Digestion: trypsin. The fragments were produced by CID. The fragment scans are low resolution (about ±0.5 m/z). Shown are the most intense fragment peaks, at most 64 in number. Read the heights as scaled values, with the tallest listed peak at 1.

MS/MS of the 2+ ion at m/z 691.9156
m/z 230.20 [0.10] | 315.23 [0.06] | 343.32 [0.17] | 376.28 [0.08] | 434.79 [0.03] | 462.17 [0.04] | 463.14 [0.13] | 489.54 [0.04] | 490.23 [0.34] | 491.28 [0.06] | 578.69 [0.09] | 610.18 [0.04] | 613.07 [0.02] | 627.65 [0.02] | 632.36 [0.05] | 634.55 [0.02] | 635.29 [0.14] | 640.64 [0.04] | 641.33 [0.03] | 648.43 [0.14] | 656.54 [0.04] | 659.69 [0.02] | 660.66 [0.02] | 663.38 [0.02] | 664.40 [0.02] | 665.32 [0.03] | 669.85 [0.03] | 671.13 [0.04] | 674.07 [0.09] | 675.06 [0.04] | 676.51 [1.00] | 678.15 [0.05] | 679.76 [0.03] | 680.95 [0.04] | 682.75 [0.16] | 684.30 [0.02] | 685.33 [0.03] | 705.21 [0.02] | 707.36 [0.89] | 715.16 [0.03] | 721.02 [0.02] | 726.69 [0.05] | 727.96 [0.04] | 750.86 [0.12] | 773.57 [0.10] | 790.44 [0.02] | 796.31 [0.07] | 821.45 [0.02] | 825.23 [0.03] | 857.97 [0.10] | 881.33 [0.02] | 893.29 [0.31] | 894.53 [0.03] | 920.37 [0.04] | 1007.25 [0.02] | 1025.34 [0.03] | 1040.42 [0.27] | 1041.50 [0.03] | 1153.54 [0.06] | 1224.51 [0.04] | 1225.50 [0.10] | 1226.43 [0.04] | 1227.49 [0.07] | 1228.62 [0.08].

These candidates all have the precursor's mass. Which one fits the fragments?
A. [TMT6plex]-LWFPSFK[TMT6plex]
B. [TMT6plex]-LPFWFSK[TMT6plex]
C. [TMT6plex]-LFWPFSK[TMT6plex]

C

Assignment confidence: almost certain, 99%
Assigned peaks: 376.28 [y1] | 463.14 [y2] | 610.18 [y3] | 707.36 [y4] | 893.29 [y5] | 1040.42 [y6] | 343.32 [b1] | 490.23 [b2] | 676.51 [b3] | 773.57 [b4] | 920.37 [b5] | 315.23 [a1] | 462.17 [a2] | 648.43 [a3] | 682.75 [p-H2O²⁺] | 491.28 [b2 iso1] | 1041.50 [y6 iso1]